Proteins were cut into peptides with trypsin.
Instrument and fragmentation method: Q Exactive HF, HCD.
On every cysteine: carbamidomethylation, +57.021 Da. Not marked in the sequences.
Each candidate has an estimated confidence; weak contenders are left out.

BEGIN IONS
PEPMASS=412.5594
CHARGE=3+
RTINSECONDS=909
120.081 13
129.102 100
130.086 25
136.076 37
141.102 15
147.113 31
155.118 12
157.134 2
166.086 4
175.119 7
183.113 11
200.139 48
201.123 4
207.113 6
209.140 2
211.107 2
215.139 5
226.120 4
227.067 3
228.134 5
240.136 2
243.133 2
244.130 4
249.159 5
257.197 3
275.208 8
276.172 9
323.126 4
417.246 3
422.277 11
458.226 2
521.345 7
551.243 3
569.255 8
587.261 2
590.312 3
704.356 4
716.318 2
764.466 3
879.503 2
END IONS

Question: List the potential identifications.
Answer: NIEDDKVFKK
Confidence in the match: 99%
Runners-up: -

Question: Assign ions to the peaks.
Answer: y1 +K 147.113 | y2 +K 275.208 | y3 +F 422.277 | y4 +V 521.345 | y6 +DK 764.466 | b2 +NI 228.134 | y1-H2O 129.102 | y1-NH3 130.086 | y2-H2O 257.197 | b2-NH3 211.107 | a2 200.139 | internal DDKV 458.226 | imm F 120.081

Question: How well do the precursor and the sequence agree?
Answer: The theoretical value, m/z 412.5592, yields a relative error of +0.5 ppm.

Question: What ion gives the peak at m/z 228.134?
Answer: Peak at m/z 228.134, assigned b2: the first 2 residues (NI), charge 1+.